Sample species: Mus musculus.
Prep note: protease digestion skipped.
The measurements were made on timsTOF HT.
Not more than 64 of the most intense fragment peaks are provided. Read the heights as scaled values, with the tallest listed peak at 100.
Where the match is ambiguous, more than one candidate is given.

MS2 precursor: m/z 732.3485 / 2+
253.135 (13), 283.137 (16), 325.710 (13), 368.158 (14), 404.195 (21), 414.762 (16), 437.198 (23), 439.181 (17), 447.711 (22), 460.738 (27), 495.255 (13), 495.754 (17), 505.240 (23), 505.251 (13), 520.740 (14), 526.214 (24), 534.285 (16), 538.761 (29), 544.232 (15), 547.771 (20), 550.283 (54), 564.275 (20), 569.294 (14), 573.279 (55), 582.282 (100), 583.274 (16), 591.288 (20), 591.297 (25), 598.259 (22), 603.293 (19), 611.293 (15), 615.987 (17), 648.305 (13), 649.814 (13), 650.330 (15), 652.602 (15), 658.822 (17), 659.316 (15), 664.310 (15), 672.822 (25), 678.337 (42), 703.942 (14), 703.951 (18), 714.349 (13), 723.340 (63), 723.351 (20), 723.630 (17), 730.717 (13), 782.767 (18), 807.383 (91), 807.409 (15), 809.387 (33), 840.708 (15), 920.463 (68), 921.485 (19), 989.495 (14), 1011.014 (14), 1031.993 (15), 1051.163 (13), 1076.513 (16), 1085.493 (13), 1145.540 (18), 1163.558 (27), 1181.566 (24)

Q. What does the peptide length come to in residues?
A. 13 residues long.

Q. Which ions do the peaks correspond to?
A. [(404.195, "b7(2+)"), (437.198, "b4"), (439.181, "y4-18"), (460.738, "b8(2+)"), (495.255, "b9-18(2+)"), (526.214, "y5-18"), (538.761, "b10-18(2+)"), (544.232, "y5"), (547.771, "b10(2+)"), (550.283, "b5"), (582.282, "b11-18(2+)"), (591.288, "b11(2+)"), (648.305, "y11(2+)"), (664.310, "b12-17(2+)"), (672.822, "b12(2+)"), (678.337, "b6"), (723.340, "p-18(2+)"), (807.383, "b7"), (920.463, "b8"), (989.495, "b9-18"), (1076.513, "b10-18"), (1163.558, "b11-18"), (1181.566, "b11")]

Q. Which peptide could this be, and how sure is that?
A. PAHMLQEISSSYT, 99%

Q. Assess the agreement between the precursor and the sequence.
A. Taking 732.3454 as the calculated m/z, the error equals +4.2 ppm.

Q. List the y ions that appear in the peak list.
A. y5 and y11.

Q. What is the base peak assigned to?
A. The peak at m/z 582.282 belongs to b11-18(2+), i.e. the first 11 residues (PAHMLQEISSS), charge 2+ after loss of water.

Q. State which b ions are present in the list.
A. b4, b5, b6, b7, b8, b10, b11 and b12.